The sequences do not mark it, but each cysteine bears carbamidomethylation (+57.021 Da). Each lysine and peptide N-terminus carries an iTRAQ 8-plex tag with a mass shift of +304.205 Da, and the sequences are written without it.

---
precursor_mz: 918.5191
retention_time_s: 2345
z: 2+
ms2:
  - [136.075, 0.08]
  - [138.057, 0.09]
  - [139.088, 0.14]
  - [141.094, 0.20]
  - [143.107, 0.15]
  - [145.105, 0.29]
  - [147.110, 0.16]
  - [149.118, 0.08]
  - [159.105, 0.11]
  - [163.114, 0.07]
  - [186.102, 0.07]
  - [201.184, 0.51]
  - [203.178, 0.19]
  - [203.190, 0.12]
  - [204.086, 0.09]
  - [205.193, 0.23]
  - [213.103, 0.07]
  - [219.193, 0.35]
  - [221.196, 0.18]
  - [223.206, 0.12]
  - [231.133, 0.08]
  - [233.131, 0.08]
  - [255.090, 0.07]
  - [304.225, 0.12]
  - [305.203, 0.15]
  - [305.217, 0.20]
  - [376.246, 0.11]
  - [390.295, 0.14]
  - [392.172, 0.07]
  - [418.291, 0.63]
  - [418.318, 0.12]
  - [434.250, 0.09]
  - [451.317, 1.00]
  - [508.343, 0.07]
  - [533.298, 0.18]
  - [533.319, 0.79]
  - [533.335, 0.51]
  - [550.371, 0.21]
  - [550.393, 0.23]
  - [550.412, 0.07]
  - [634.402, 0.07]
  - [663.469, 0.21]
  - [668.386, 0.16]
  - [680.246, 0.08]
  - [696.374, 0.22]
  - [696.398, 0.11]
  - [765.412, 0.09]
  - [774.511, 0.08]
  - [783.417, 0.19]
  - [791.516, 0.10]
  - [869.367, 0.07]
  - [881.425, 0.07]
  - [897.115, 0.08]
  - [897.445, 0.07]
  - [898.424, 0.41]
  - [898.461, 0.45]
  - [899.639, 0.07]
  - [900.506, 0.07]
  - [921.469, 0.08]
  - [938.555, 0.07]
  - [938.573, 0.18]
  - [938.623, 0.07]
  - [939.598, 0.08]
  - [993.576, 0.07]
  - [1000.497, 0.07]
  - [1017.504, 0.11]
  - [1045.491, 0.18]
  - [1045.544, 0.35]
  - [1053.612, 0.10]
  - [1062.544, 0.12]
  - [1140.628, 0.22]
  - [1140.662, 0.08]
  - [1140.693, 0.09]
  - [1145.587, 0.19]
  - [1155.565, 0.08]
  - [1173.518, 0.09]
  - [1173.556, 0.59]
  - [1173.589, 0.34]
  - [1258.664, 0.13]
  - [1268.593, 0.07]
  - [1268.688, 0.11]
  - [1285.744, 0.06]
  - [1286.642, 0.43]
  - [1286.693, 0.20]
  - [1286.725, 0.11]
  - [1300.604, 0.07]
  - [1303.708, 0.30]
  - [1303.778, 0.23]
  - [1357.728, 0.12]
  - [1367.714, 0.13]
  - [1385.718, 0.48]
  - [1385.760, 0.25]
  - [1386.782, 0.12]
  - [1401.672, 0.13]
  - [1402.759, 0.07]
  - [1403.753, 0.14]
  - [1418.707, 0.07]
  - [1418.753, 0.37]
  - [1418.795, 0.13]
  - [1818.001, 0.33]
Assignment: LDYSDFQIVK (prob. 99%)
Chemical formula: C71[13C]14H134N18[15N]2O24; Backbone bonds with an ion: 9 of 9; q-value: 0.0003; Protein's organism: Felis catus
Interpreted peaks: 136.075 [imm(Y)] | 390.295 [a1] | 418.291 [b1] | 451.317 [y1] | 533.319 [b2] | 550.393 [y2] | 663.469 [y3] | 668.386 [a3] | 696.398 [b3] | 765.412 [b4-H2O] | 774.511 [y4-NH3] | 783.417 [b4] | 791.516 [y4] | 898.461 [b5] | 1053.612 [y6] | 1140.662 [y7] | 1155.565 [b7-H2O] | 1173.589 [b7] | 1258.664 [a8] | 1286.642 [b8] | 1286.693 [y8-NH3] | 1303.708 [y8] | 1357.728 [a9] | 1367.714 [b9-H2O] | 1385.718 [b9] | 1418.753 [y9]

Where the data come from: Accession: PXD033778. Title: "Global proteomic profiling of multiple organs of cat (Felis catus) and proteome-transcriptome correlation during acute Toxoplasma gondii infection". The sample originates from Felis catus. Recorded for this sample: time: 7 days post-infection. Digested with trypsin. The instrument in this experiment was TripleTOF 5600.